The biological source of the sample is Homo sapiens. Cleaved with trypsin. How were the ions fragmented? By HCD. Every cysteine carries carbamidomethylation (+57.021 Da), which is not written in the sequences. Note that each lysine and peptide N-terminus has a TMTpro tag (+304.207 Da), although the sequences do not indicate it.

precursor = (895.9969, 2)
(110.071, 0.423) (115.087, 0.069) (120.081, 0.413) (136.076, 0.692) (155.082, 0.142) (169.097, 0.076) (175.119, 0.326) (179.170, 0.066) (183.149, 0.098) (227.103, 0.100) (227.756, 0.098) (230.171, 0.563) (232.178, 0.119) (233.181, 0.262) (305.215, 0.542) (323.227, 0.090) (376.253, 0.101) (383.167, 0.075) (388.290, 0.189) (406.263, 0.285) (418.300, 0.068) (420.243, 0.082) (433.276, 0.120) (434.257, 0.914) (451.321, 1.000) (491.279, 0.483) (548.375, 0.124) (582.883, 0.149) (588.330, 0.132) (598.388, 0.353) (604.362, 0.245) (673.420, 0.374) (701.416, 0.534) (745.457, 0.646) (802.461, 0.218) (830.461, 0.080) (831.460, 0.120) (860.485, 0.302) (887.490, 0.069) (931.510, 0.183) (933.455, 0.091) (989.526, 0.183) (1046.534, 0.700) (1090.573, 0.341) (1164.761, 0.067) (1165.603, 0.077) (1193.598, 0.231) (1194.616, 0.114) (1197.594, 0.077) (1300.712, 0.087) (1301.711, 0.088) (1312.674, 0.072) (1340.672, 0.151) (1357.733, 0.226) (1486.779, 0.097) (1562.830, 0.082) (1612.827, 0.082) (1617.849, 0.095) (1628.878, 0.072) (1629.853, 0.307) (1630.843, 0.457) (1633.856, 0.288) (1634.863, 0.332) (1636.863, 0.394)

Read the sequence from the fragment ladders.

For the precursor at m/z 895.9969 in charge state 2+, the neutral mass is 1789.979 Da.

The y ions, taken from the C-terminus, build up from water plus a proton (19.018):
y1 451.321: +432.303 = K(+304.21)
y2 598.388: +147.067 = F
y3 745.457: +147.069 = F
y4 860.485: +115.028 = D
y5 989.526: +129.041 = E
y6 1090.573: +101.047 = T
y8 1300.712: +210.139 = possibly L/I + P
y9 1357.733: +57.021 = G
MH+ exceeds the last y ion by 433.25, corresponding to E with the terminal +304.21

The b series is read from the N-terminus and starts from a proton (1.007):
b1 434.257: +433.250 = E with the terminal +304.21
b2 491.279: +57.022 = G
b3 588.330: +97.051 = P
b4 701.416: +113.086 = L/I
b5 802.461: +101.045 = T
b6 931.510: +129.049 = E
b7 1046.534: +115.024 = D
b8 1193.598: +147.064 = F
b9 1340.672: +147.074 = F
What remains between the final b ion and the whole peptide (MH+, less water)? 432.30 = K(+304.21)

Sequence matched: EGPITEDFFK (theoretical mass 1789.975 Da). The masses do not tell L from I, so that choice is not read from the ladders.

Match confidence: almost certain, 99%
Fragment annotation: y(1) (451.321); y(2) (598.388); y(3) (745.457); y(4) (860.485); y(5) (989.526); y(6) (1090.573); y(8) (1300.712); y(9) (1357.733); b(1) (434.257); b(2) (491.279); b(3) (588.330); b(4) (701.416); b(5) (802.461); b(6) (931.510); b(7) (1046.534); b(8) (1193.598); b(9) (1340.672); a(1) (406.263); a(4) (673.420); a(8) (1165.603); a(9) (1312.674); precursor-NH3++ (887.490); int GP (155.082); imm(F) (120.081); whole tag (305.215); y(8) isotope (1301.711)